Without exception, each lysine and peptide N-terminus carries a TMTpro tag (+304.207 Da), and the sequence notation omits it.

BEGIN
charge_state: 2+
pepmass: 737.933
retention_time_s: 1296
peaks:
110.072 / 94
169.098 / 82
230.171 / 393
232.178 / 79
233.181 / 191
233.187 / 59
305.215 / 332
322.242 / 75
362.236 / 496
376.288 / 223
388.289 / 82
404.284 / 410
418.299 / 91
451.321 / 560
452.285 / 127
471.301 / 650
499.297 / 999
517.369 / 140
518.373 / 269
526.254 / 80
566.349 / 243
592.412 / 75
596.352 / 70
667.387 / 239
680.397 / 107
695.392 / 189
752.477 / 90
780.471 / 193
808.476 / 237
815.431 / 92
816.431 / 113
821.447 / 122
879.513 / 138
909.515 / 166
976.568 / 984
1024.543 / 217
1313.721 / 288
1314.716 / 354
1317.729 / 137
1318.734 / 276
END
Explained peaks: 110.072 immonium H, 169.098 int. PA, 305.215 cleaved tag, 362.236 b1, 451.321 y1, 471.301 a2, 499.297 b2, 526.254 int. PALED, 566.349 y2, 596.352 b3, 667.387 b4, 695.392 y3, 752.477 a5, 780.471 b5, 808.476 y4, 879.513 y5, 909.515 b6, 976.568 y6, 1024.543 b7
ID: GHPALEDK (99%)
Formula: C53[13C]14H109N13[15N]4O19 | Matched intensity: 62% | Protein's organism: Mus musculus | Observed mass: 1473.851 Da | Order taken from the database: none

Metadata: The specimen is from Mus musculus. Experimental condition: run type: fraction series; material: liver; fraction: 31. For digestion, trypsin was used. The spectra come from Orbitrap Exploris 480, and fragmentation was by HCD.